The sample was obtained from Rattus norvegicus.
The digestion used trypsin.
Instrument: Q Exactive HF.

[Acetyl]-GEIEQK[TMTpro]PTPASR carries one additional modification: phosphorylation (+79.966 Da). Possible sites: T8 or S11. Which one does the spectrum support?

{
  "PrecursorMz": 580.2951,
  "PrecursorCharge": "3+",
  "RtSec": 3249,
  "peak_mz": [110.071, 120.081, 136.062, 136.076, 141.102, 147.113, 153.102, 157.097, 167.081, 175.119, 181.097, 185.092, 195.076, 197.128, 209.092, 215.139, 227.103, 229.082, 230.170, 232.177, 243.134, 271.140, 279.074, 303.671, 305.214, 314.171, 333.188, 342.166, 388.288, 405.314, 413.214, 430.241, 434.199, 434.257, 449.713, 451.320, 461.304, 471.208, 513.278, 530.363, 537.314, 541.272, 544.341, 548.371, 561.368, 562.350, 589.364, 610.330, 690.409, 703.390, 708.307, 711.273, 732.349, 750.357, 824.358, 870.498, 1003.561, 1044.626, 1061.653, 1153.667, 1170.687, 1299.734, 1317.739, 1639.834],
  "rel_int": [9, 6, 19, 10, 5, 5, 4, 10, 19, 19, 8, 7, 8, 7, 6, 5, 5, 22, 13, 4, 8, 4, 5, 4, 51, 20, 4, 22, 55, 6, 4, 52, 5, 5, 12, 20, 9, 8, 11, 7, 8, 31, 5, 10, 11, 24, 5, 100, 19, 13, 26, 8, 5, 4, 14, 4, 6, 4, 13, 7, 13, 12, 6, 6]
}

[Acetyl]-GEIEQK[TMTpro]PT[Phospho]PASR, modified at T8. For y3+ at 333.188 and y4+ at 430.241, T8 gives a match and placement on S11 gives none.

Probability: 99%
Labelled peaks: 175.119 (y1+), 333.188 (y3+), 430.241 (y4+), 708.307 (y6+), 1639.834 (y11+), 229.082 (b2+), 342.166 (b3+), 471.208 (b4+), 413.214 (y4-NH3+), 513.278 (y5-H3PO4+), 610.330 (y6-H3PO4+), 1170.687 (y8-H3PO4+), 1299.734 (y9-H3PO4+), 314.171 (a3+), 690.409 (internal-EQK[TMTpro]), 305.214 (whole tag)